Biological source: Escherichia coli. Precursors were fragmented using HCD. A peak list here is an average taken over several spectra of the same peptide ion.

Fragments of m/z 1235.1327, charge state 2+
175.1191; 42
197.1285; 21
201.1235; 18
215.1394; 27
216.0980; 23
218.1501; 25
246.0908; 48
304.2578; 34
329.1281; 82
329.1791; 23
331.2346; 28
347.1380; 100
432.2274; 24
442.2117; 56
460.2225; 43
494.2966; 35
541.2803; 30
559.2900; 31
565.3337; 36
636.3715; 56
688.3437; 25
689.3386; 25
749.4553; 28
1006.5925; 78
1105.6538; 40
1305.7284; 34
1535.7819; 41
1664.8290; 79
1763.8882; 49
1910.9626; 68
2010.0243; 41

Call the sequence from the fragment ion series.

The precursor's neutral mass is 2468.251 Da, given m/z 1235.1327 and charge 2+.

y series (read from the C-terminus; start 19.018, water plus a proton):
y2 218.1501: +199.1323 = a gap that could be A + K
y3 331.2346: +113.0845 = L/I
y4 494.2966: +163.0620 = Y
y5 565.3337: +71.0371 = A
y6 636.3715: +71.0378 = A
y7 749.4553: +113.0838 = L/I
y 1006.5925: +257.1372 = a gap that could be E + K, or R + T
y 1105.6538: +99.0613 = V
y 1305.7284: +200.0746 = a gap that could be A + E, or C + P
y 1535.7819: +230.0535 = maybe D + D
y 1664.8290: +129.0471 = E
y 1763.8882: +99.0592 = V
y 1910.9626: +147.0744 = F
y 2010.0243: +99.0617 = V
End of the y ladder to MH+: 459.23 = a gap (residues unknown)

b series, N-terminal residue first, counted from a proton (1.007):
b2 246.0908: +245.0835 = a gap that could be M + N
b3 347.1380: +101.0472 = T
b4 460.2225: +113.0845 = L/I
b5 559.2900: +99.0675 = V

These steps get as far as [gap 245.0835]TLVFVE[gap 230.0535][gap 200.0746]V[gap 257.1372]LAAYL[gap 199.1323], leaving the gaps open. Read L as L or I.

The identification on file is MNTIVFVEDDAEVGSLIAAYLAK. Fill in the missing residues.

- MN: calculated 245.083, observed 245.0835
- DD: calculated 230.054, observed 230.0535
- AE: calculated 200.080, observed 200.0746
- GSL: calculated 257.138, observed 257.1372
- AK: calculated 199.132, observed 199.1323
Total: 2468.251 Da calculated, 2468.251 Da from the precursor.

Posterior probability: 0.99
Assignments: 347.1380 -> b3, 329.1281 -> b3-H2O, 1664.8290 -> y16, 1006.5925 -> y10, 1910.9626 -> y18, 636.3715 -> y6, 442.2117 -> b4-H2O, 1763.8882 -> y17, 246.0908 -> b2, 460.2225 -> b4, 1535.7819 -> y15, 2010.0243 -> y19, 1105.6538 -> y11, 565.3337 -> y5, 494.2966 -> y4, 1305.7284 -> y13, 559.2900 -> b5, 541.2803 -> b5-H2O, 331.2346 -> y3, 749.4553 -> y7, 215.1394 -> internal TI, 218.1501 -> y2, 688.3437 -> b6-H2O, 689.3386 -> b6-NH3, 432.2274 -> a4, 216.0980 -> internal NT, 329.1791 -> internal NTI, 197.1285 -> internal TI-H2O, 201.1235 -> y2-NH3